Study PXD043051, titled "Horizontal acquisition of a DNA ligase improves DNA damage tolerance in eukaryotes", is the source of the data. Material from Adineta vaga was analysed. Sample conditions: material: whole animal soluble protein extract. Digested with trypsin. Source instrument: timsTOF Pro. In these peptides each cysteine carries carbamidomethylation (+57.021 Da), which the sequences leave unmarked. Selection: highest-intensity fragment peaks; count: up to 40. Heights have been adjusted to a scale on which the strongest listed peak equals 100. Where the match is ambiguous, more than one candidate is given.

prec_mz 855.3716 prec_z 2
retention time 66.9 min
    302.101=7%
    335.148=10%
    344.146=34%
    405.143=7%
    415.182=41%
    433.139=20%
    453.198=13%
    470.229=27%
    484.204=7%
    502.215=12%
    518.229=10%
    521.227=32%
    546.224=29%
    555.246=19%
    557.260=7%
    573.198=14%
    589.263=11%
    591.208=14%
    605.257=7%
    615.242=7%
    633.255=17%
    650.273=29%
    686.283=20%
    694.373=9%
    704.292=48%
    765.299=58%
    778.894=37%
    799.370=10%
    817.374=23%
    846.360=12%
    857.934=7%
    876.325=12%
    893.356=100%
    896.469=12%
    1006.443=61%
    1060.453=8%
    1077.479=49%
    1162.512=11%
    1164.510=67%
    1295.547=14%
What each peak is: 893.36 -> y6; 1164.51 -> y9; 1006.44 -> y7; 765.30 -> y5; 1077.48 -> y8; 704.29 -> b7; 415.18 -> b4; 344.15 -> b3; 521.23 -> y3; 650.27 -> y4; 546.22 -> b5; 817.37 -> b8; 686.28 -> b7-18; 433.14 -> int DDAM; 633.26 -> b6; 1295.55 -> y10; 846.36 -> prec-18^2; 876.33 -> y6-17; 799.37 -> b8-18; 518.23 -> a5; 335.15 -> y2; 1060.45 -> b10; 302.10 -> int DDA; 615.24 -> b6-18; 605.26 -> a6; 405.14 -> int DAMS
Top hit: IDDAMSAIQDEWCR [likely]; alternatively IDDAMSALQDEWCR [unlikely]
I/L variants: identical fragment masses.
Measured neutral mass: 1708.729 Da